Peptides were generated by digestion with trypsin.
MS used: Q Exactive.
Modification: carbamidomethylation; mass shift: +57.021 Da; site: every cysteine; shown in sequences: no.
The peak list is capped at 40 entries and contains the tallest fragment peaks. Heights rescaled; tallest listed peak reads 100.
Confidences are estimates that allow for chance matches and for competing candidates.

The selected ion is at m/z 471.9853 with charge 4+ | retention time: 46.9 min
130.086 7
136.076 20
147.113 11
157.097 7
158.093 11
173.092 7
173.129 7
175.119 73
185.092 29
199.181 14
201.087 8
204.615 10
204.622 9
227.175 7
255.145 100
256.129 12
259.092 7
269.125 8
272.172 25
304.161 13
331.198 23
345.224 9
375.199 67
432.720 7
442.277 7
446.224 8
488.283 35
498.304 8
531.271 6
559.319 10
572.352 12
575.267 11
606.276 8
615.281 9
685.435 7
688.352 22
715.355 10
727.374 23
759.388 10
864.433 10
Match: RLIDNDHYDSPAIAER
How sure: confident, 99%
Modified residues: none
Molecular formula: C80H125N25O28
Mass error: -0.3 ppm
Observed mass: 1883.912 Da
Fragment matches:
  136.076 immonium Y
  157.097 internal-SP-CO
  158.093 y1-NH3
  173.092 internal-AE-CO
  175.119 y1
  185.092 internal-SP
  199.181 internal-LI-CO
  201.087 internal-AE
  227.175 internal-LI
  256.129 internal-SPA
  304.161 y2
  375.199 y3
  432.720 b7++
  488.283 y4
  498.304 b4
  559.319 y5
  606.276 b10-H2O++
  615.281 b10++
  727.374 b6
  864.433 b7